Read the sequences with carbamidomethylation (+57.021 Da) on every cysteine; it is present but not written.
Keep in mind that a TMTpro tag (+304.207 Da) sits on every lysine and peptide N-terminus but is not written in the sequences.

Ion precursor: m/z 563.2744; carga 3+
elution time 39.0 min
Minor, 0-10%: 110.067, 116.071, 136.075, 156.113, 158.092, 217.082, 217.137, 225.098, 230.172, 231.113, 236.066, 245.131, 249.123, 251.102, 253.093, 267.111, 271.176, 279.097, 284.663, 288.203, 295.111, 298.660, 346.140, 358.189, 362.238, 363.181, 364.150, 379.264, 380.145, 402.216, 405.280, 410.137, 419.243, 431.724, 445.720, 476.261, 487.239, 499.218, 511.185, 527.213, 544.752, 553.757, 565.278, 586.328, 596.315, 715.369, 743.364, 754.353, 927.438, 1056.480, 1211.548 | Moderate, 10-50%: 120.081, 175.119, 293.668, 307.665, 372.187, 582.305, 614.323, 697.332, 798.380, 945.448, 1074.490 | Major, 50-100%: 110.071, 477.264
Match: GDHEFTDYMIR, probability 99%
PTMs: only the fixed ones | Theoretical neutral mass: 1686.7996 Da | Precursor mass error: +1.0 ppm | Bonds covered: 10 of 10 | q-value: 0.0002 | From protein: Cap-specific mRNA (nucleoside-2'-O-)-methyltransferase 1 (CMTR1, Q8N1G2) | Protein's organism: Homo sapiens | Order not fixed by the main ion series: none
Peaks accounted for: imm(H) = 110.071; b2 = 477.264; y4 = 582.305; b3++ = 307.665; y7 = 945.448; y6 = 798.380; y1 = 175.119; b4++ = 372.187; b3 = 614.323; y5 = 697.332; imm(F) = 120.081; y8 = 1074.490; imm(Y) = 136.075; b7++ = 553.757; y2-NH3 = 271.176; a3 = 586.328; int(TDY) = 380.145; b3-H2O++ = 298.660; y3 = 419.243; y8-H2O = 1056.480; int(FT) = 249.123; y1-NH3 = 158.092; y2 = 288.203; int(FTD) = 364.150; y3-NH3 = 402.216; b4 = 743.364; int(FT-H2O) = 231.113; b1 = 362.238; int(MI-CO) = 217.137; int(YM) = 295.111; b5++ = 445.720; int(DY) = 279.097; b7-H2O++ = 544.752; y7-H2O = 927.438; y4-NH3 = 565.278; b3-H2O = 596.315; int(HE) = 267.111; int(DY-CO) = 251.102; b4-H2O++ = 363.181; int(TD) = 217.082; int(DH) = 253.093; int(MI) = 245.131; int(TDYM) = 511.185; int(DYM) = 410.137; int(FTD-H2O) = 346.140; b6-H2O++ = 487.239; int(FTDY) = 527.213; int(DH-CO) = 225.098; a4 = 715.369; y9 = 1211.548

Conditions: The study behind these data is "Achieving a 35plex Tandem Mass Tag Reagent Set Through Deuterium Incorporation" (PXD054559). Source organism: Homo sapiens. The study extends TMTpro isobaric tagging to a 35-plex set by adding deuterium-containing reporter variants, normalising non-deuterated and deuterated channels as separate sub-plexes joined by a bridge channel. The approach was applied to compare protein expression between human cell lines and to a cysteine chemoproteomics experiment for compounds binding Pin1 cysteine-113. Experimental condition: material: cells. The proteins were cleaved with trypsin. Fragmentation: HCD.